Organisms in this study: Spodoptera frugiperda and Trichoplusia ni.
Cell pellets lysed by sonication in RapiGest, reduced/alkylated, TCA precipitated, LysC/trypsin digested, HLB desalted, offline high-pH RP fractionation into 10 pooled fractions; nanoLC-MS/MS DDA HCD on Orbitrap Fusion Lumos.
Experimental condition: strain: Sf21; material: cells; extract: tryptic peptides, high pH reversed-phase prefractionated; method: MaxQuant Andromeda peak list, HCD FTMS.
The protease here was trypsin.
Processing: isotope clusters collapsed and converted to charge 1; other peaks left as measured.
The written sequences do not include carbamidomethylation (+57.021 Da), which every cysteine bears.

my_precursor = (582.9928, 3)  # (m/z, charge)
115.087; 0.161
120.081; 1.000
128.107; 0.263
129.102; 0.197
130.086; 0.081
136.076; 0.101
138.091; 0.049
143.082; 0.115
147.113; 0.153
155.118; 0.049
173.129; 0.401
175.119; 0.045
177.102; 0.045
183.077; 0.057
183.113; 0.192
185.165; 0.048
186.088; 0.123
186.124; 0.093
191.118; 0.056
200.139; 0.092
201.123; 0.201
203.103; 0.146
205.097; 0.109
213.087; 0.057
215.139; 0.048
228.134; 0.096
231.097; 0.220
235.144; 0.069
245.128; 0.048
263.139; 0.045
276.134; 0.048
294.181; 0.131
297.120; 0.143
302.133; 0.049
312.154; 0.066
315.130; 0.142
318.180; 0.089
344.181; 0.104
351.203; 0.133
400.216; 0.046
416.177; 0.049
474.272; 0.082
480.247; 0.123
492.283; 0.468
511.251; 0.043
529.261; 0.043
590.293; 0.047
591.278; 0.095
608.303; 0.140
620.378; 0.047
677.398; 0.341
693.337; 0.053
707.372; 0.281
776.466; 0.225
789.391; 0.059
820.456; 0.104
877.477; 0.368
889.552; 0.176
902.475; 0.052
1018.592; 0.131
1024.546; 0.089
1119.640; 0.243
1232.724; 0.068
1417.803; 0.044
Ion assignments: 147.113 (y1+); 294.181 (y2+); 492.283 (y4+); 620.378 (y5+); 677.398 (y6+); 776.466 (y7+); 889.552 (y8+); 1018.592 (y9+); 1119.640 (y10+); 1232.724 (y11+); 1417.803 (y13+); 201.123 (b2+); 129.102 (y1-H2O+); 130.086 (y1-NH3+); 474.272 (y4-H2O+); 183.113 (b2-H2O+); 312.154 (b3-H2O+); 173.129 (a2+); 186.088 (internal AN); 186.124 (internal GK); 200.139 (internal NL-CO); 203.103 (internal TE-CO); 213.087 (internal TE-H2O); 215.139 (internal LT); 228.134 (internal NL); 231.097 (internal TE); 297.120 (internal EAN-H2O); 302.133 (internal TEA); 315.130 (internal EAN); 344.181 (internal LTE); 400.216 (internal ANLT); 416.177 (internal TEAN); 120.081 (immonium F)
Call: VTEANLTELVGKPTFK
Certainty: 99%
Modifications: none; Theoretical neutral mass: 1745.9564 Da; Mass error: +0.1 ppm